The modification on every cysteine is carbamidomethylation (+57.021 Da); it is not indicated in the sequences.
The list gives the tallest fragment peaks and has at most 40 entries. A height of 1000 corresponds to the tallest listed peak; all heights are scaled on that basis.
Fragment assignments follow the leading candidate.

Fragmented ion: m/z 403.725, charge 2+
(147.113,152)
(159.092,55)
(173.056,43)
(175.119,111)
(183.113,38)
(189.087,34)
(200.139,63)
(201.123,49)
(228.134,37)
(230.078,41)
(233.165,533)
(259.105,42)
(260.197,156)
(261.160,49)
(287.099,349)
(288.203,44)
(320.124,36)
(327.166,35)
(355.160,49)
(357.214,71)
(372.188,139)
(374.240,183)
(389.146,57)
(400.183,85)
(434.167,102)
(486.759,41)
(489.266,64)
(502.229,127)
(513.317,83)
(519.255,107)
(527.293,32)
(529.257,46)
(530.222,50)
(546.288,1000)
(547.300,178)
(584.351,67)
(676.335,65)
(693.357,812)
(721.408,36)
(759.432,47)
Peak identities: {"y1": 147.113, "GD internal": 173.056, "NL-CO internal": 200.139, "NL internal": 228.134, "DN internal": 230.078, "a2": 233.165, "y2": 260.197, "b2": 261.160, "GDN internal": 287.099, "FGD internal": 320.124, "y3-NH3": 357.214, "y3": 374.240, "GDNL internal": 400.183, "FGDN internal": 434.167, "y4": 489.266, "y5-NH3": 529.257, "b5-NH3": 530.222, "y5": 546.288, "y6-NH3": 676.335, "y6": 693.357}
Candidate: LFGDNLK
Probability: 99%
PTMs: none; Elemental formula: C37H59N9O11; Calculated mass: 805.4334 Da; Share of listed intensity explained: 74%; Bond coverage: 6 of 6; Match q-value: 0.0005; Precursor neutral mass: 805.435 Da

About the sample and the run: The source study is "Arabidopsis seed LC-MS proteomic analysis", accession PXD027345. The sample is from Arabidopsis thaliana. Recorded for this sample: strain: Columbia-0; material: germinating seeds; genotype: wild type; extract: total protein, chloroform/methanol precipitation, tryptic digest. Proteins were subjected to digestion with trypsin. Instrument = Q Exactive HF; fragmentation = HCD.